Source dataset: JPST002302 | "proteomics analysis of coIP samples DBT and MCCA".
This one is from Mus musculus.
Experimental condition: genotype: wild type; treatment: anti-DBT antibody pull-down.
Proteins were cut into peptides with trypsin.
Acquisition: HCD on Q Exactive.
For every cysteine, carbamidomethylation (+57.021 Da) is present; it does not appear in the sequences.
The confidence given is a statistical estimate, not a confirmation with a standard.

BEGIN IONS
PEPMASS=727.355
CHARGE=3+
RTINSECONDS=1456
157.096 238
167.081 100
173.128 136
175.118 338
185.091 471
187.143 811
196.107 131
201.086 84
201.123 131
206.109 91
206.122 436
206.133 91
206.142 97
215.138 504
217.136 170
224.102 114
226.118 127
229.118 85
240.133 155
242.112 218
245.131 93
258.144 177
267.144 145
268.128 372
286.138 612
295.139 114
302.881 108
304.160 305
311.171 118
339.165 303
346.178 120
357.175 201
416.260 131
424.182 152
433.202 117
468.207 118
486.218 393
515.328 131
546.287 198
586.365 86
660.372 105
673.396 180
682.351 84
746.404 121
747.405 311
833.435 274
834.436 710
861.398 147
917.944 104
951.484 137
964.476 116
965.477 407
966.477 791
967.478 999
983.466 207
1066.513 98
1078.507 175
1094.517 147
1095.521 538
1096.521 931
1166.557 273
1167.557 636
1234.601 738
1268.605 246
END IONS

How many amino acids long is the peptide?
The peptide has 19 residues.

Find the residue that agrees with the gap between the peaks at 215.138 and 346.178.
The gap comes to 131.040. The residue that fits is methionine (M), residue mass 131.040.

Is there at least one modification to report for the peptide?
The answer is yes: deamidation on N5.

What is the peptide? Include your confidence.
TLMLN[Deamidated]EDKPADDYSAVLQR
Confidence in the match: fairly confident

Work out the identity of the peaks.
175.118 (y1), 187.143 (a2), 215.138 (b2), 240.133 (internal-SAV-H2O), 258.144 (internal-SAV), 346.178 (b3), 416.260 (y3), 515.328 (y4), 586.365 (y5), 673.396 (y6), 861.398 (y15^2+), 917.944 (y16^2+), 951.484 (y8), 983.466 (y17^2+), 1066.513 (y9), 1096.521 (b10-H2O), 1234.601 (y11)

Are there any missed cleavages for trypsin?
No site was missed.

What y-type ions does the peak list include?
y1, y3, y4, y5, y6, y8, y9, y11, y15, y16 and y17.